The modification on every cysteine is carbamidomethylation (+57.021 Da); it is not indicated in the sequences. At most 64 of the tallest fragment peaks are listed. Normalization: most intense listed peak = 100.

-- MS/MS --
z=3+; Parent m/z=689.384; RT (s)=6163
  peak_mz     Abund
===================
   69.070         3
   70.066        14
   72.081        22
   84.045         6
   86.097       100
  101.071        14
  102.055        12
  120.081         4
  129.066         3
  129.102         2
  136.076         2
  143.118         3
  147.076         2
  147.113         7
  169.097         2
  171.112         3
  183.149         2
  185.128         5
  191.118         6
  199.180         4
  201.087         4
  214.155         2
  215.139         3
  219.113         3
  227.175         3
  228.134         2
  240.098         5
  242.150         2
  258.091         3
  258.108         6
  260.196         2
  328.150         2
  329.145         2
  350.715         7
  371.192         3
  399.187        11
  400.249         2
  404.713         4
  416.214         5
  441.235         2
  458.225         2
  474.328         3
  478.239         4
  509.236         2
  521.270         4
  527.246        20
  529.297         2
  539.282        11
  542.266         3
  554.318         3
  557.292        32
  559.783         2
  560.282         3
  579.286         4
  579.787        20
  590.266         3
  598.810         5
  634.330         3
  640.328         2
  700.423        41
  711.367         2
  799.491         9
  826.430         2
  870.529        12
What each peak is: y1 +K (147.113) | y2 +L (260.196) | y4 +TL (474.328) | y6 +PE (700.423) | y6^2 (350.715) | y7 +V (799.491) | y7^2 (400.249) | y8 +A (870.529) | b2 +AP (169.097) | b5 +STT (458.225) | b6 +V (557.292) | b9 +PTA (826.430) | y1-18 (129.102) | b6-18 (539.282) | a3 (228.134) | a6 (529.297) | int AV-28 (143.118) | int AV (171.112) | int IA (185.128) | int LL-28 (199.180) | int AE (201.087) | int QI-28 (214.155) | int TL (215.139) | int LL (227.175) | int EQ-18 (240.098) | int QI (242.150) | int EQ (258.108) | int PET (328.150) | int AEQ (329.145) | int EQI (371.192) | int PTAE (399.187) | int PETL (441.235) | int PTAEQ (527.246) | int PETLL (554.318) | int PTAEQI (640.328) | immonium P (70.066) | immonium V (72.081) | immonium E-18 (84.045) | immonium L/I (86.097) | immonium Q (101.071) | immonium E (102.055)
Match: APSTTVPTAEQIAVPETLLK - 99%
Chemical formula: C92H156N22O31 | Calculated mass: 2065.1307 Da | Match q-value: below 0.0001 | From protein: Large subunit ribosomal protein L7e (CNAG_00656, J9VM66) | Position in protein: 2-21 | Precursor neutral mass: 2065.130 Da | Residues whose order the peaks leave open: A1-P2, S3-T5, P7-A9, E10-I12, P15-E16, T17-L18

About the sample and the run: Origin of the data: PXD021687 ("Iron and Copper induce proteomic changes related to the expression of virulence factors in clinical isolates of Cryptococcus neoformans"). Biological source: Cryptococcus neoformans VNI. Sample details: strain: clinical isolate 2807 (VNI); material: cytoplasmic protein extract of yeast cells; medium: minimal medium. Proteolytic enzyme: trypsin. MS/MS acquired on Q Exactive HF.